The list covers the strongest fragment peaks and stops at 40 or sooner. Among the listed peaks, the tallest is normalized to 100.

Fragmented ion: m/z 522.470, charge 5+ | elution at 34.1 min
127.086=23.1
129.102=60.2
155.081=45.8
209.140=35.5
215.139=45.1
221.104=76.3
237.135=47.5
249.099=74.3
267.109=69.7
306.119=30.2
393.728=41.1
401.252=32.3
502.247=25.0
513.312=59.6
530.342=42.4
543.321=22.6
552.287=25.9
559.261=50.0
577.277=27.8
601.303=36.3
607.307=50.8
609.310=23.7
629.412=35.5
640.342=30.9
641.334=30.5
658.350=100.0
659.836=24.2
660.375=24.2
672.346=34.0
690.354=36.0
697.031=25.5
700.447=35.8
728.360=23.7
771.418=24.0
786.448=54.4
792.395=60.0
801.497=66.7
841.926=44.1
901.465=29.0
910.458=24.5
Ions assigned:
- 658.350: y5
- 786.448: y6 +K
- 393.728: y6(2+)
- 901.465: y7 +D
- 552.287: y9(2+) +TT
- 609.310: y10(2+) +N
- 659.836: y11(2+) +T
- 728.360: y12(2+) +H
- 792.395: y14(2+) +GA
- 841.926: y15(2+) +V
- 910.458: y16(2+) +H
- 607.307: y16(3+)
- 697.031: y19(3+) +GLV
- 267.109: b2 +EH
- 577.277: b6
- 690.354: b7 +L
- 129.102: y1-H2O
- 640.342: y5-H2O
- 641.334: y5-NH3
- 249.099: b2-H2O
- 306.119: b3-H2O
- 502.247: b5-H2O
- 559.261: b6-H2O
- 672.346: b7-H2O
- 771.418: b8-H2O
- 127.086: int(GP-CO)
- 155.081: int(GP)
- 209.140: int(VH-CO)
- 237.135: int(VH)
Call: EHGPVGLVHVGAHTNTTDKPREEK, firm, 99%
Modified residues: none | Molecular formula: C111H178N36O37 | Monoisotopic mass: 2607.3154 Da | Share of listed intensity explained: 71% | Backbone bonds with an ion: 14 of 23 | From protein: Guanidino acid hydrolase, mitochondrial (Agmat, A2AS89) | Location: 181-204 | Protein's organism: Mus musculus | Measured neutral mass: 2607.314 Da | Order taken from the database: E1-H2, G3-V5, G11-A12, P20-K24
Probable second peptide in the scan: ELTAVVQKR, 2+, precursor 522.31. Ions: y4 530.342, y5 629.412, y6 700.447, y7 801.497

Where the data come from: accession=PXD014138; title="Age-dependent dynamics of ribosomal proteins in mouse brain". The sample derives from Mus musculus. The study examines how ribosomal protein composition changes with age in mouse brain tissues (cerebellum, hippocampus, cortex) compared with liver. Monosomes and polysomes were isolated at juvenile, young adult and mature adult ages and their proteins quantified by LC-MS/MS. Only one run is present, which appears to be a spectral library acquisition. enzyme=trypsin. Instrument = Orbitrap Fusion.